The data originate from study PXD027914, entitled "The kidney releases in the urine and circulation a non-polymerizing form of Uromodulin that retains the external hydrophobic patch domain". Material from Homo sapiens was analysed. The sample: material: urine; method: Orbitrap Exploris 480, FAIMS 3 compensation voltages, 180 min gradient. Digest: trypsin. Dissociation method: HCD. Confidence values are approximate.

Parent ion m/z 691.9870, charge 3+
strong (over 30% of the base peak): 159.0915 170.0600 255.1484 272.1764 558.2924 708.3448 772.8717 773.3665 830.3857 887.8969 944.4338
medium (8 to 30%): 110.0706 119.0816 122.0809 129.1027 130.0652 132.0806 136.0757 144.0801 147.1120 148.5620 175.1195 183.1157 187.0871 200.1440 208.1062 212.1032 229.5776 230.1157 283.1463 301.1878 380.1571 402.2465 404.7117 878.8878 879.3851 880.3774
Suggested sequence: WLDDEGQDGLREEEVQR, probability 99%
Formula: C86H132N26O34 | Theoretical neutral mass: 2072.9399 Da | Share of listed intensity explained: 62% | Bonds covered: 8 of 16 | Protein match: Carbohydrate sulfotransferase 3 (CHST3, Q7LGC8) | Precursor neutral mass: 2072.939 Da
Peak assignments:
* 159.09 = W immonium
* 175.12 = y1+
* 272.18 = a2+
* 402.25 = y3+
* 558.29 = y9++
* 708.34 = y12++
* 772.87 = y13++
* 773.37 = y13++ 13C
* 830.39 = y14++
* 878.89 = y15-H2O++
* 879.39 = y15-NH3++
* 887.90 = y15++
* 944.43 = y16++